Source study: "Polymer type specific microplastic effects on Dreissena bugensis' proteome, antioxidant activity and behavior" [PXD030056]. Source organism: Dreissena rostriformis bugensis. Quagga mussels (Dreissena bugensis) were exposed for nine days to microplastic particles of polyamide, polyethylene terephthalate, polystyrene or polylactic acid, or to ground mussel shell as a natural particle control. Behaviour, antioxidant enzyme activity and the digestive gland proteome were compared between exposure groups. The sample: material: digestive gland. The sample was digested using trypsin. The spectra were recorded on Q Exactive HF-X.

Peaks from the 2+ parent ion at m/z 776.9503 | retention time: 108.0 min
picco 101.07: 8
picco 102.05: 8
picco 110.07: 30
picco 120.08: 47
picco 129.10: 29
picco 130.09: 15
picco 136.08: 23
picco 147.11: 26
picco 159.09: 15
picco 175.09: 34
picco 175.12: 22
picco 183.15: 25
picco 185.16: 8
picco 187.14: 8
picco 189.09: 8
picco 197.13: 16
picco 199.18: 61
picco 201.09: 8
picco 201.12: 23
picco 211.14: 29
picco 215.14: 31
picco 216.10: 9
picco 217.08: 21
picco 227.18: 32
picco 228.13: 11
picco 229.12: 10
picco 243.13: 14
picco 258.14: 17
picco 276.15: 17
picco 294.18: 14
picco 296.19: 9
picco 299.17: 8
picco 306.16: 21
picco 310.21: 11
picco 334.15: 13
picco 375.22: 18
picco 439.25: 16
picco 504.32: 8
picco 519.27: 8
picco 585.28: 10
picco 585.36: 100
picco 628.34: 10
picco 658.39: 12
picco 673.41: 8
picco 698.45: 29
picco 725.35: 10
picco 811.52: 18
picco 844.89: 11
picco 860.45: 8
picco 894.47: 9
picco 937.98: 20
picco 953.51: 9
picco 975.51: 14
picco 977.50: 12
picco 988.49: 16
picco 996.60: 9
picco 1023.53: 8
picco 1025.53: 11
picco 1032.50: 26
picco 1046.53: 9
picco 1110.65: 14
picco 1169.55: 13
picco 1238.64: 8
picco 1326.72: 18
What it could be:
#1 ILSENGQLLPLVEK [99%]
PTMs: none
Precursor error: -0.7 ppm
Backbone bonds with an ion: 9 of 13
Fragment assignments: 101.07 (imm. Q) | 102.05 (imm. E) | 129.10 (y1-H2O) | 130.09 (y1-NH3) | 147.11 (y1) | 199.18 (a2) | 227.18 (b2) | 258.14 (y2-H2O) | 276.15 (y2) | 296.19 (b3-H2O) | 299.17 (internal GQL) | 310.21 (internal PLV) | 375.22 (y3) | 439.25 (internal PLVE) | 585.36 (y5) | 698.45 (y6) | 725.35 (b7-NH3) | 811.52 (y7) | 996.60 (y9) | 1110.65 (y10) | 1326.72 (y12)